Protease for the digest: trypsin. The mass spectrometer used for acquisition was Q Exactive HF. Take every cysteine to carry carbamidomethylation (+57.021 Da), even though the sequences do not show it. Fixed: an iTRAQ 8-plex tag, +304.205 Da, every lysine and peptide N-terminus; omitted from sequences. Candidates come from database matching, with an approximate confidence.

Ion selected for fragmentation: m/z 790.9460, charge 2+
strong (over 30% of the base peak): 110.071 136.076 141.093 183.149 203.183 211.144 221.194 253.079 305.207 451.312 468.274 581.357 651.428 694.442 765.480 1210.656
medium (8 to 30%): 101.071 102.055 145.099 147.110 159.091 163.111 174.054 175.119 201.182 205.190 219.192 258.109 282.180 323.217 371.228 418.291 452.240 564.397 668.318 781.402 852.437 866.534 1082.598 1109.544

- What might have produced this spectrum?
  1) YLIATSEQPIAA	0.99

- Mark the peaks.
  371.23 → y4
468.27 → b1
581.36 → b2
694.44 → b3
765.48 → b4
866.53 → b5
1082.60 → b7
1210.66 → b8
282.18 → internal-PIA
101.07 → imm(Q)
102.06 → imm(E)
136.08 → imm(Y)

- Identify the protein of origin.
  serine--tRNA ligase (C7M84_022485, A0A423U6I5), residues 264 to 275.

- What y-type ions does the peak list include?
  y4.

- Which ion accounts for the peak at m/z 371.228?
  It is y4 at m/z 371.228: the last 4 residues (PIAA), charge 1+.

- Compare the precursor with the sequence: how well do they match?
  The mass error is +0.6 ppm, as the calculated m/z is 790.9455.